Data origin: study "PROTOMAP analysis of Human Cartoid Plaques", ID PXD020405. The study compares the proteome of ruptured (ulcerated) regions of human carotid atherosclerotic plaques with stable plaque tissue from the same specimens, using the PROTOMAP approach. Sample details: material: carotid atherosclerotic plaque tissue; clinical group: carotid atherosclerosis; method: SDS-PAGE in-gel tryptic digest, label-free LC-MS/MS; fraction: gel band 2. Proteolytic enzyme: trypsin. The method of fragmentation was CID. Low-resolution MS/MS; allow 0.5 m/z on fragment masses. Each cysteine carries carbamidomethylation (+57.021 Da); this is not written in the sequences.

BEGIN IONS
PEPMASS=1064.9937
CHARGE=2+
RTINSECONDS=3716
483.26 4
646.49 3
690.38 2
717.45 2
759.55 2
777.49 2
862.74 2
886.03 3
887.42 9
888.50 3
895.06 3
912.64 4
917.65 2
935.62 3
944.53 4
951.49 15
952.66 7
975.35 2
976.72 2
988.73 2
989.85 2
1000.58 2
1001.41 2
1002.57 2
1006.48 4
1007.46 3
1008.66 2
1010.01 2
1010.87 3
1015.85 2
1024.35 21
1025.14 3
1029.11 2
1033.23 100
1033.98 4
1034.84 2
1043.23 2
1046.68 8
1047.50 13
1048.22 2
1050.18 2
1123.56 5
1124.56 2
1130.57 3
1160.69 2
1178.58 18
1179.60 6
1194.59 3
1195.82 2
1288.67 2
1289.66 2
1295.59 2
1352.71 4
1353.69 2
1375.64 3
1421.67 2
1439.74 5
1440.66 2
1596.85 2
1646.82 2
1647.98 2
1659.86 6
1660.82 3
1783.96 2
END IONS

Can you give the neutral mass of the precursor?
2127.973 Da, which is the difference m/z − 1.00728 multiplied by 2.

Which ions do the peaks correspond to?
483.26 → y4+
646.49 → y5+ +Y
717.45 → y6+ +A
951.49 → y8+ +SM(ox)
1123.56 → y10+ +GD
1194.59 → y11+ +A
1295.59 → y12+ +T
1352.71 → y13+ +G
1439.74 → y14+ +S
1659.86 → y16+ +GY
895.06 → y17++ +E
944.53 → y18++ +V
777.49 → b7+
935.62 → b9+ +GT
1006.48 → b10+ +A
1178.58 → b12+ +GD
1646.82 → b16+
1783.96 → b17+ +H
1046.68 → b11-NH3+
1160.69 → b12-H2O+
952.66 → y8+ iso1
1007.46 → b10+ iso1
1124.56 → y10+ iso1
1179.60 → b12+ iso1
1353.69 → y13+ iso1
1440.66 → y14+ iso1
1647.98 → b16+ iso1
1660.82 → y16+ iso1

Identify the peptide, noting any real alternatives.
LKVEGYSGTAGDSM(ox)AYHNGR
Confidence: 99%
Competing matches: none found

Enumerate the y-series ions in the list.
y4, y5, y6, y8, y10, y11, y12, y13, y14, y16, y17 and y18.